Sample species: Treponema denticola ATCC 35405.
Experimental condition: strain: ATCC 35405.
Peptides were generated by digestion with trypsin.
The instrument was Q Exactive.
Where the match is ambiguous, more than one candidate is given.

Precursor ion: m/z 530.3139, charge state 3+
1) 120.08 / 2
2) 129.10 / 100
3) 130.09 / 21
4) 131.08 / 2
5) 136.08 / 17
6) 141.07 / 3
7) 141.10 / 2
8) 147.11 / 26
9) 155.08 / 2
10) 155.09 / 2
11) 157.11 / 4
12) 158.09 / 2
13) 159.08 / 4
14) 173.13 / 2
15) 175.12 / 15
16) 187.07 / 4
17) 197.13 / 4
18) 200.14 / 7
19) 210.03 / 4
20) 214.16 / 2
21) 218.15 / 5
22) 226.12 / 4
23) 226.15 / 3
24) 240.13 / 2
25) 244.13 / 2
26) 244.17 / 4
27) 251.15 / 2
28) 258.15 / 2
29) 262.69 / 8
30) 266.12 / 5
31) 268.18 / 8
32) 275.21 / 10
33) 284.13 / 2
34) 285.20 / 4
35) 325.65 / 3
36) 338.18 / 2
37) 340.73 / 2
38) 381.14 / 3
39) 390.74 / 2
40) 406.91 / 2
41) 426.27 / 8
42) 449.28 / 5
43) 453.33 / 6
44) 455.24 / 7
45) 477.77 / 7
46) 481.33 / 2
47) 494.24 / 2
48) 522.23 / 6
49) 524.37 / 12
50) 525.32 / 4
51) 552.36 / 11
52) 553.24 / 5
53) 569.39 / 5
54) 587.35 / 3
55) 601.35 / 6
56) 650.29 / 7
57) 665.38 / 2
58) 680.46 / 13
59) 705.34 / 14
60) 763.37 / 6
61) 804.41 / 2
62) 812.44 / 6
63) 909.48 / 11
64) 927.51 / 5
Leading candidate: RKPVAKPGTEHQIK - almost certain
Mods: none
Elemental formula: C70H121N23O19
Calculated mass: 1587.9209 Da
Matched intensity: 56%
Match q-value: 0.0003
Residues the ladder does not order: R1-K2, P3-V4, G8-E10
Marked peaks:
129.10: y1-H2O
147.11: y1
130.09: y1-NH3
680.46: b6
524.37: a5
909.48: y8
552.36: b5
268.18: b2-NH3
455.24: y8++
650.29: internal-PGTEHQ
601.35: b11++
453.33: a4
812.44: y7
522.23: internal-PGTEH
525.32: y4
285.20: b2
340.73: b6++
481.33: b4
665.38: b12++